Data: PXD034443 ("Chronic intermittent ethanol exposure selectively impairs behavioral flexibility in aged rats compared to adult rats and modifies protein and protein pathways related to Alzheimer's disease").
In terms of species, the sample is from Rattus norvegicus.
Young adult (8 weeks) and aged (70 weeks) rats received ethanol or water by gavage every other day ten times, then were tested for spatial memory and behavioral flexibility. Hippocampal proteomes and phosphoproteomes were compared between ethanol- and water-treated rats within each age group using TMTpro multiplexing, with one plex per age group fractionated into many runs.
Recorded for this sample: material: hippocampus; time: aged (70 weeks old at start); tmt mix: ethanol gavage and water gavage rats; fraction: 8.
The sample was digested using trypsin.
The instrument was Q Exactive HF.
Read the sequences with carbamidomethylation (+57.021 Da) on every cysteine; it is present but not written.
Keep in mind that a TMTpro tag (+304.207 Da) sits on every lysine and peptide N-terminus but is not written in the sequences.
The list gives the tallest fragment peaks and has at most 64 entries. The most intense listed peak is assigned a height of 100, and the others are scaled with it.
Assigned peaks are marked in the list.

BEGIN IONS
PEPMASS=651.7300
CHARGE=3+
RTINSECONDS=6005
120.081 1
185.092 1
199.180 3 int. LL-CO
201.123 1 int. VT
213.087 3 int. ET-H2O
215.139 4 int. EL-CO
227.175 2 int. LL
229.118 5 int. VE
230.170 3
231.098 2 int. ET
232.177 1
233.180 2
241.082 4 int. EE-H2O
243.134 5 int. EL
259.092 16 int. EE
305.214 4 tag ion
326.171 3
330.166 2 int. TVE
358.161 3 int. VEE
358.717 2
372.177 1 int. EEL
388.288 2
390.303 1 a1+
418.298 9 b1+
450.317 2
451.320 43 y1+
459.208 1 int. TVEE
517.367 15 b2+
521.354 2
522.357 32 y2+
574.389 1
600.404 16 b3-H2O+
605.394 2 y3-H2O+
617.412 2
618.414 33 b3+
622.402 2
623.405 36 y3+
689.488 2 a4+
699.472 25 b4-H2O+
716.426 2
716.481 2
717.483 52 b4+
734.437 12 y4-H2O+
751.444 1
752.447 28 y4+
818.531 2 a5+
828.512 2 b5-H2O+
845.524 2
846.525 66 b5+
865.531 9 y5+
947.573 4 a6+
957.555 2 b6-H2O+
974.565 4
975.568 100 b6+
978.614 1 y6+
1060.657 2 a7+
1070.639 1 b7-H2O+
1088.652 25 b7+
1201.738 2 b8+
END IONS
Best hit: LVTVEELLETAK
Chance of being right: 99%
Next best: none
PTMs: only the fixed ones; Precursor mass error: -0.5 ppm; Backbone bonds with an ion: 11 of 11; Measured neutral mass: 1952.168 Da; Order taken from the database: none